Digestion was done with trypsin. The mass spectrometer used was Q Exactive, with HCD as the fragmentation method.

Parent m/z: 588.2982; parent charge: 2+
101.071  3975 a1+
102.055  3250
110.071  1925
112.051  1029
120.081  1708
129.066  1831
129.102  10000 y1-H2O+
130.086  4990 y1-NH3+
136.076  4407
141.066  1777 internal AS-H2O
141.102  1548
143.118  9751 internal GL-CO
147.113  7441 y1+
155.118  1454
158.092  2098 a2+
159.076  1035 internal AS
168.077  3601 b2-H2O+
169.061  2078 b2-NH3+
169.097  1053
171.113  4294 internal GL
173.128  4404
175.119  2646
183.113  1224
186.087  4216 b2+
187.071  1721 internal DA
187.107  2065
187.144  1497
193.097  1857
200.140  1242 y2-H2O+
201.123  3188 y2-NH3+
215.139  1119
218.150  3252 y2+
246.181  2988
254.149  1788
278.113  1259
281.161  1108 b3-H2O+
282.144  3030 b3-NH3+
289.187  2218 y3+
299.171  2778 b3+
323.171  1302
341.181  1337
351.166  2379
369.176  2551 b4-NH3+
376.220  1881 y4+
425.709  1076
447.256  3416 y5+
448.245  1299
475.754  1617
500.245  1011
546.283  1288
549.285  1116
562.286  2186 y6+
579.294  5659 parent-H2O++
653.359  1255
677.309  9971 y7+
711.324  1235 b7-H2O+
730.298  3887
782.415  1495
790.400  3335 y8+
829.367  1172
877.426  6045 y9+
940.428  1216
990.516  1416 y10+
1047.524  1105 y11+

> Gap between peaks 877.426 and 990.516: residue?
Peak-to-peak difference 113.090; matches leucine or isoleucine (L/I), residue mass 113.084.

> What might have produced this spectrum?
QGLSIDDASAAK - 99%

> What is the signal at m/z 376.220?
What appears at m/z 376.220 is y4+, namely the last 4 residues (SAAK), charge 1+.